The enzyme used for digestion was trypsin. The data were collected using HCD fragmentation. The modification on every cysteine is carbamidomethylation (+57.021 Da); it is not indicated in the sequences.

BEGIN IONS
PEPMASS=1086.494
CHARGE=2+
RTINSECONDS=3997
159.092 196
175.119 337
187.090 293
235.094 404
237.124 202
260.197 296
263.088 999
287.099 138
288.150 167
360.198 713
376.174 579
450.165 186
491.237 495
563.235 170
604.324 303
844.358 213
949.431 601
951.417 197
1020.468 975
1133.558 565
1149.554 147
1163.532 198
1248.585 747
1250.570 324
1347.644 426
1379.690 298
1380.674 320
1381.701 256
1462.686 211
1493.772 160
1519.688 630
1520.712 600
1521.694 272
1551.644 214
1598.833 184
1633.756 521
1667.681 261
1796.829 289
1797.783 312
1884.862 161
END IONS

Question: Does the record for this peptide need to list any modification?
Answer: No modification to report.

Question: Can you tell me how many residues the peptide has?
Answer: 19 residues in total.

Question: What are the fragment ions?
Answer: y(1) = 175.119, a(2) = 235.094, b(2) = 263.088, internal-NGD = 287.099, y(3) = 360.198, b(3) = 376.174, internal-YNGD = 450.165, y(4) = 491.237, y(5) = 604.324, y(8) = 949.431, y(9) = 1020.468, y(10) = 1133.558, y(11) = 1248.585, y(12) = 1347.644, y(13) = 1462.686, y(14) = 1519.688, b(14)-17 = 1551.644, y(15) = 1633.756, y(16) = 1796.829

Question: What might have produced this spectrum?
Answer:
1) MMLYNGDVDLACNALMGQR (prob. 0.99)

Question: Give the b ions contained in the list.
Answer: b2 and b3.

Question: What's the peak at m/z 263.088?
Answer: Identity of m/z 263.088: b(2) - the first 2 residues (MM), charge 1+.